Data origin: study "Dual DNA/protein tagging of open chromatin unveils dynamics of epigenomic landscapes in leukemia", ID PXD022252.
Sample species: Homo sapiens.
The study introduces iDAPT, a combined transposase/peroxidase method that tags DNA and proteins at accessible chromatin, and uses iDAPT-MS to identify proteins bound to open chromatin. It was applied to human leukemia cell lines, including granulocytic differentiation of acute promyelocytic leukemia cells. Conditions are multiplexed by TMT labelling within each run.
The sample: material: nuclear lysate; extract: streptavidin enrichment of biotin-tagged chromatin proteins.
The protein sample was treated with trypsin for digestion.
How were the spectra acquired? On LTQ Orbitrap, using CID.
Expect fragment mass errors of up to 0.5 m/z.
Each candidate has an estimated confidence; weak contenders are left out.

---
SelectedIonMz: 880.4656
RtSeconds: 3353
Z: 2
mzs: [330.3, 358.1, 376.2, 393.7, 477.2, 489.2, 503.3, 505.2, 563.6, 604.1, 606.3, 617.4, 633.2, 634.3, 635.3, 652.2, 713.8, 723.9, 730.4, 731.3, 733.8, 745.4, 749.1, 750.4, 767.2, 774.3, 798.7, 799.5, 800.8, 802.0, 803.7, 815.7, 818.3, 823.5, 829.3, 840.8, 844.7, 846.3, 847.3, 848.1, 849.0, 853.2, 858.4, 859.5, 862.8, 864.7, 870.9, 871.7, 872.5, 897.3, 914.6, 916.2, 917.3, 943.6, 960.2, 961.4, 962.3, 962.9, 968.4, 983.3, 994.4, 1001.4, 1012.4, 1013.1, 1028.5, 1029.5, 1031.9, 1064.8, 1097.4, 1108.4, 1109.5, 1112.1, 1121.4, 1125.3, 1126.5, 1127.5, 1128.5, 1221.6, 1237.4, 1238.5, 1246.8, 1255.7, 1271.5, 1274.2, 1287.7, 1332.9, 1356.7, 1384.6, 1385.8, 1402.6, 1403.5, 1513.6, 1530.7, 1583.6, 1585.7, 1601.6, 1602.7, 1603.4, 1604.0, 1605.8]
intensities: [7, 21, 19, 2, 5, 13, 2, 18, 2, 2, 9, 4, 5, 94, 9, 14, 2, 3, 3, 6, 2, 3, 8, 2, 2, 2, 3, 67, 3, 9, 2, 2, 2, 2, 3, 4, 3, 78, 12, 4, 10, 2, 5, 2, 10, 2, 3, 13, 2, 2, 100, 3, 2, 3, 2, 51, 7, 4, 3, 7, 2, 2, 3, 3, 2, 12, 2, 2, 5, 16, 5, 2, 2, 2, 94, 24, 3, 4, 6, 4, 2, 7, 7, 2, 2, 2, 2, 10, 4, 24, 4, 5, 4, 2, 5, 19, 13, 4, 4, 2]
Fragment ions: 376.2 = y1, 489.2 = y2, 652.2 = y3, 799.5 = y4, 914.6 = y5, 1029.5 = y6, 1126.5 = y7, 1255.7 = y8, 1402.6 = y9, 358.1 = b1, 505.2 = b2, 731.3 = b4, 846.3 = b5, 961.4 = b6, 1108.4 = b7, 1271.5 = b8, 1384.6 = b9, 1012.4 = y6-NH3, 617.4 = b3-NH3, 829.3 = b5-NH3, 477.2 = a2, 606.3 = a3, 818.3 = a5, 634.3 = b3 or y3-H2O, 871.7 = parent-H2O++, 847.3 = b5 13C, 962.3 = b6 13C, 1127.5 = y7 13C, 1403.5 = y9 13C
Peptide: [TMT6plex]-QFEPN[Deamidated]DFYLK[TMT6plex]
How sure: almost certain, 99%
Modified residues: a TMT 6/10/11-plex tag on the N-terminus, deamidation on N5 and a TMT 6/10/11-plex tag on K10
Theoretical neutral mass: 1758.9234 Da
Precursor error: -3.9 ppm
Matched intensity: 74%
Measured neutral mass: 1758.917 Da
Order not shown by the fragments: none